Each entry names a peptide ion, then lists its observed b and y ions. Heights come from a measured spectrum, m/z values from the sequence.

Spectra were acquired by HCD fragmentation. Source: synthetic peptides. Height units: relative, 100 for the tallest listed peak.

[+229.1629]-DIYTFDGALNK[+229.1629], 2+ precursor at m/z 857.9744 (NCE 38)
345.197 100 b1
376.276 37 y1
458.281 49 b2
490.319 34 y2
603.403 20 y3
621.345 42 b3
674.440 7 y4
722.392 23 b4
731.461 58 y5
846.488 16 y6
869.461 7 b5
984.488 39 b6
993.557 16 y7
1041.509 14 b7
1094.604 14 y8
1112.546 19 b8
1225.630 6 b9
1257.668 11 y9
1339.673 4 b10
1370.752 5 y10

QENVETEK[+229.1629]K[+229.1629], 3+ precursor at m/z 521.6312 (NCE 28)
258.108 8 b2
367.270 8 y2++
372.151 2 b3
376.276 6 y1
431.792 13 y3++
482.316 58 y4++
546.837 100 y5++
596.371 13 y6++
653.393 41 y7++
717.914 4 y8++

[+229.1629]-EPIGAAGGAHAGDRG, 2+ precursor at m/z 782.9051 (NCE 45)
232.140 63 y2
347.167 6 y3
359.213 100 b1
404.189 9 y4
456.266 24 b2
475.226 21 y5
569.350 9 b3
612.285 8 y6
626.371 16 b4
697.408 14 b5
740.343 5 y8
768.445 5 b6
797.365 14 y9
825.467 5 b7
868.402 10 y10
882.488 21 b8
939.439 7 y11
953.525 13 b9
996.461 21 y12
1109.545 8 y13
1206.597 33 y14

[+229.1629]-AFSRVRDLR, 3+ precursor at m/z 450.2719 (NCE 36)
175.119 32 y1
288.203 100 y2
301.207 7 b1
329.703 1 y5++
346.208 7 b4++
403.230 8 y3
448.276 8 b2
451.270 1 y7++
473.793 11 b6++
531.306 8 b7++
535.308 5 b3
691.409 1 b4
790.477 3 b5

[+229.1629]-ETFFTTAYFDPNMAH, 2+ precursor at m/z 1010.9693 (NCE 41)
156.077 100 y1
227.114 25 y2
358.154 6 y3
359.213 27 b1
460.260 29 b2
472.197 3 y4
569.250 8 y5
607.329 36 b3
684.277 1 y6
754.397 22 b4
855.445 14 b5
956.493 12 b6
1027.530 11 b7
1190.593 3 b8

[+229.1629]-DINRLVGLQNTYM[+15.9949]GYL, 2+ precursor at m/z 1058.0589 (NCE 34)
132.102 4 y1
295.165 17 y2
345.197 66 b1
352.187 3 y3
458.281 14 b2
499.222 3 y4
555.845 9 b8++
572.324 11 b3
619.875 37 b9++
662.285 2 y5
676.896 69 b10++
727.420 100 b11++
728.425 21 b4
808.952 75 b12++
841.509 12 b5
882.469 19 b13++
910.980 15 b14++
940.578 21 b6
992.512 7 b15++
997.599 9 b7
1110.683 15 b8
1238.742 12 b9
1352.785 9 b10
1453.832 7 b11
1616.896 4 b12

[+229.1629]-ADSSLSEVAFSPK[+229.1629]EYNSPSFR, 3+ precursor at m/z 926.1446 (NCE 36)
175.119 40 y1
301.207 20 b1
322.187 5 y2
416.234 70 b2
503.266 15 b3
506.272 25 y4
590.298 40 b4
593.304 15 y5
703.382 40 b5
707.347 10 y6
727.385 70 y10++
770.901 40 y11++
790.414 30 b6
844.436 25 y12++
870.410 30 y7
879.954 20 y13++
889.490 15 b13++
919.457 100 b7
929.488 20 y14++
954.012 15 b14++
994.010 5 y15++
999.453 15 y8
1018.525 45 b8
1035.543 10 b15++
1037.526 15 y16++
1089.562 50 b9
1092.565 10 b16++
1094.068 5 y17++
1136.081 10 b17++
1137.584 5 y18++
1181.100 20 y19++
1236.631 20 b10
1238.613 10 y20++
1301.657 20 b20++
1323.663 15 b11
1356.711 5 y9
1453.764 40 y10
1540.796 25 y11
1687.864 10 y12
1758.901 10 y13

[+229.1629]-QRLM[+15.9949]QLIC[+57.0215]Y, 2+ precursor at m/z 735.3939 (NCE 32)
182.081 10 y1
342.112 100 y2
358.229 5 b1
387.728 9 b4++
451.758 28 b5++
455.196 6 y3
508.300 68 b6++
514.330 12 b2
564.842 47 b7++
627.414 6 b3
644.857 36 b8++
774.449 3 b4
902.508 9 b5
1015.592 21 b6
1128.676 20 b7

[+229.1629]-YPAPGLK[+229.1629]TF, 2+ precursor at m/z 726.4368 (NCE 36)
393.234 100 b1
446.279 22 y6++
481.797 2 y7++
490.286 12 b2
530.324 3 y8++
561.323 27 b3
593.373 11 b7++
624.392 19 y3
643.897 5 b8++
715.398 4 b5
737.476 8 y4
794.497 11 y5
828.482 4 b6
891.550 90 y6
962.587 12 y7
1059.640 73 y8